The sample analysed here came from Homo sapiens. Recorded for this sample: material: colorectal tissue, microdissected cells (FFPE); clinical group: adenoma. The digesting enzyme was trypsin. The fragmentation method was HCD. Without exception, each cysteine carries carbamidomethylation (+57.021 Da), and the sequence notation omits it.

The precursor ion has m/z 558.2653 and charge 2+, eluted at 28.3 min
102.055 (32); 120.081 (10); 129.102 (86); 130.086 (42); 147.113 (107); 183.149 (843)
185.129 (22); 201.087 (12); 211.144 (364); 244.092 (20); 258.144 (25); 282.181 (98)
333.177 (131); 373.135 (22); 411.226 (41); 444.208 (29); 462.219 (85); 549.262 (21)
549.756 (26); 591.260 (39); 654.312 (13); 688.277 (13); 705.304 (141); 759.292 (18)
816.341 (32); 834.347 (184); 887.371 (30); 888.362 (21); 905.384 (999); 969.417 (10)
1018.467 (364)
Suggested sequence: PLAENEEGEK
Reliability: very high
Alternative assignments: -
PTMs: none; Elemental formula: C46H74N12O20; Calculated monoisotopic mass: 1114.5142 Da; Error: +1.6 ppm; Backbone bonds with an ion: 8 of 9; Stretches of unproven order: G8-E9
Annotation:
  102.055 immonium E
  129.102 y1-H2O
  130.086 y1-NH3
  147.113 y1
  183.149 a2
  185.129 int(LA)
  201.087 int(AE)
  211.144 b2
  244.092 int(EN)
  258.144 y2-H2O
  282.181 b3
  333.177 y3
  373.135 int(ENE)
  411.226 b4
  444.208 y4-H2O
  462.219 y4
  549.262 parent-H2O++
  549.756 parent-NH3++
  591.260 y5
  654.312 b6
  688.277 y6-NH3
  705.304 y6
  816.341 y7-H2O
  834.347 y7
  887.371 y8-H2O
  888.362 y8-NH3
  905.384 y8
  969.417 b9
  1018.467 y9